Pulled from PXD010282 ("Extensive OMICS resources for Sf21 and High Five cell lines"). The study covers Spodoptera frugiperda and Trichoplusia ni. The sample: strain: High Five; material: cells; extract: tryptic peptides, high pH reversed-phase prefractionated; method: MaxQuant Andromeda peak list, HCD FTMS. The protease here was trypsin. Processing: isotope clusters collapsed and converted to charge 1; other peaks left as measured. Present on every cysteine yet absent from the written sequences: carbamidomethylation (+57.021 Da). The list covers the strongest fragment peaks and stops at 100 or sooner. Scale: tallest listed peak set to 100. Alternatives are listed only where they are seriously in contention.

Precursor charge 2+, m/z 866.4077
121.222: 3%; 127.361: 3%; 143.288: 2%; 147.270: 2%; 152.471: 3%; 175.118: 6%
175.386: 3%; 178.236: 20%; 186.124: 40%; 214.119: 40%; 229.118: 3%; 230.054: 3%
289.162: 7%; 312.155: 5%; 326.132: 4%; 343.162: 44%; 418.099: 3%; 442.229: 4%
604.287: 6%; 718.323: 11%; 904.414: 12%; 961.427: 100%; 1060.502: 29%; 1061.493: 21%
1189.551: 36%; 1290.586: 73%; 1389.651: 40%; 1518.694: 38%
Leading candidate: NVEVTEVGWNWENR
Match probability: 0.99
PTMs: none | Elemental formula: C76H110N22O25 | Calculated monoisotopic mass: 1730.8012 Da | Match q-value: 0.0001 | Species: Trichoplusia ni
Identified fragments:
175.12: y1
186.12: a2
214.12: b2
229.12: int. VE
289.16: y2
326.13: b3-NH3
343.16: b3
442.23: b4
604.29: y4
718.32: y5
904.41: y6
961.43: y7
1060.50: y8
1189.55: y9
1290.59: y10
1389.65: y11
1518.69: y12